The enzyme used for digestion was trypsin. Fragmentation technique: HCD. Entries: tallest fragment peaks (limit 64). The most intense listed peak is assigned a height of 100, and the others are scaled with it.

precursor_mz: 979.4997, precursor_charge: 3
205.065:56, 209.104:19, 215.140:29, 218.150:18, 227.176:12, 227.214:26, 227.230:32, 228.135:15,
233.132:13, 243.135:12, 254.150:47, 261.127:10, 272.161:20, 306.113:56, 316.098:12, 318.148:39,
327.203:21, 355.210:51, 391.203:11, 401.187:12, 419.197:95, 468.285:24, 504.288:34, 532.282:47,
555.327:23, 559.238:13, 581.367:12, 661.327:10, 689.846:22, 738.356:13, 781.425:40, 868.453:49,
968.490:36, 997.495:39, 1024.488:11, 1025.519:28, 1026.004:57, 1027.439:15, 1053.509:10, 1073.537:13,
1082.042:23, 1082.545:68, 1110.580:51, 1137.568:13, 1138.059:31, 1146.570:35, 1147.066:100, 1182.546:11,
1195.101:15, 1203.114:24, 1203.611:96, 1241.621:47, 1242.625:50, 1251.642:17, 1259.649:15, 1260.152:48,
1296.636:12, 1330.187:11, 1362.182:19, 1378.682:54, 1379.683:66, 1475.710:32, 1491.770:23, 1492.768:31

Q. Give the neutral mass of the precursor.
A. The expression (m/z − 1.00728) × 3 evaluates to 2935.477 Da.

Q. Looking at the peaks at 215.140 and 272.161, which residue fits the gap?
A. The gap comes to 57.021. The residue that fits is glycine (G), residue mass 57.021.

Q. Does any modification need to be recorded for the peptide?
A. Yes. To be listed: oxidation on M4.

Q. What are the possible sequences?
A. ITGM[Oxidation]LLEIDNSELLHMLESPESLHAK
Probability: 99%

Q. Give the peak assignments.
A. 205.07 is int(GM[Oxidation]), 209.10 is int(HA), 215.14 is b2, 218.15 is y2, 227.18 is int(LL), 233.13 is int(M[Oxidation]L-CO), 243.14 is int(LE), 254.15 is b3-H2O, 261.13 is int(M[Oxidation]L), 272.16 is b3, 306.11 is int(TGM[Oxidation]), 318.15 is int(GM[Oxidation]L), 355.21 is y3, 391.20 is a4, 401.19 is b4-H2O, 419.20 is b4, 468.29 is b5-CH4SO, 504.29 is a5, 532.28 is b5, 555.33 is y5, 581.37 is b6-CH4SO, 689.85 is y12++, 781.43 is y7, 868.45 is y8, 997.50 is y9, 1026.00 is b18-H2O++, 1073.54 is y19-NH3++, 1082.04 is y19++, 1110.58 is y10, 1137.57 is y20-H2O++, 1138.06 is y20-NH3++, 1146.57 is y20++, 1203.11 is y21++, 1241.62 is y11, 1242.63 is y11 M+1, 1259.65 is y22++, 1378.68 is y12, 1379.68 is y12 M+1, 1491.77 is y13, 1492.77 is y13 M+1